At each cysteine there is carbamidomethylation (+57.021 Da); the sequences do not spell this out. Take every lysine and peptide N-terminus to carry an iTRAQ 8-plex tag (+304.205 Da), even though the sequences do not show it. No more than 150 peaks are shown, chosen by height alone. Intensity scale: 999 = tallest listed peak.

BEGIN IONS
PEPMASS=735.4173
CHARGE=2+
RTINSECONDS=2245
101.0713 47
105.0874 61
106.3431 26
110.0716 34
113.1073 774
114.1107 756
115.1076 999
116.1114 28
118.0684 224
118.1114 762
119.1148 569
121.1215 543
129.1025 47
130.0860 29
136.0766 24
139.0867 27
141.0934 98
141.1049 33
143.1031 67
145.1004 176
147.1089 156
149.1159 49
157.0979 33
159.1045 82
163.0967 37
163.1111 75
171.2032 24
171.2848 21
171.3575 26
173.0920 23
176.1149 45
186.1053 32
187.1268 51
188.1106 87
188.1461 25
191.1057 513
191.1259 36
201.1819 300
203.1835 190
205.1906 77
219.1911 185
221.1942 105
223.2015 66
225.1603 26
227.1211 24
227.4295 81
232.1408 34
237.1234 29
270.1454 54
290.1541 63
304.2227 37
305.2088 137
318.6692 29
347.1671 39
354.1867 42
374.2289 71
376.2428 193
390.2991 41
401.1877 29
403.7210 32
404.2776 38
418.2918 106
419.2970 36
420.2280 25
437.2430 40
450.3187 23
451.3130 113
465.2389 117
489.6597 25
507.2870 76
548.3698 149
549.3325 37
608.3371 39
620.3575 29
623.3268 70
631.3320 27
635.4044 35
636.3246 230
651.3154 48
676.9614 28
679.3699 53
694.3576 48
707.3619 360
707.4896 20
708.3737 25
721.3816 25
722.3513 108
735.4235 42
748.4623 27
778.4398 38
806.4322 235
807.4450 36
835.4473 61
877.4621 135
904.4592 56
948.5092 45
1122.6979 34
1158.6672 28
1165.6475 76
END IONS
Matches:
1. CWALSPK 90%
Modifications: only the fixed ones | Calculated monoisotopic mass: 1468.8322 Da | Error: -8.2 ppm | Bond coverage: 6 of 6 | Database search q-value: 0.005 | Observed mass: 1468.820 Da | Residues whose order the peaks leave open: none
Peak annotations: 113.1073 [reporter ion], 114.1107 [reporter ion], 115.1076 [reporter ion], 116.1114 [reporter ion], 118.1114 [reporter ion], 119.1148 [reporter ion], 121.1215 [reporter ion], 305.2088 [tag ion], 437.2430 [a1], 451.3130 [y1], 465.2389 [b1], 548.3698 [y2], 623.3268 [a2], 635.4044 [y3], 651.3154 [b2], 694.3576 [a3], 722.3513 [b3], 807.4450 [a4], 835.4473 [b4], 904.4592 [b5-18]

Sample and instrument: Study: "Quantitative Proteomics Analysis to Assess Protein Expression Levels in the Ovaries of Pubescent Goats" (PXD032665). Species of origin: Capra hircus. Proteins were proteolysed with trypsin. Spectra from Q Exactive HF.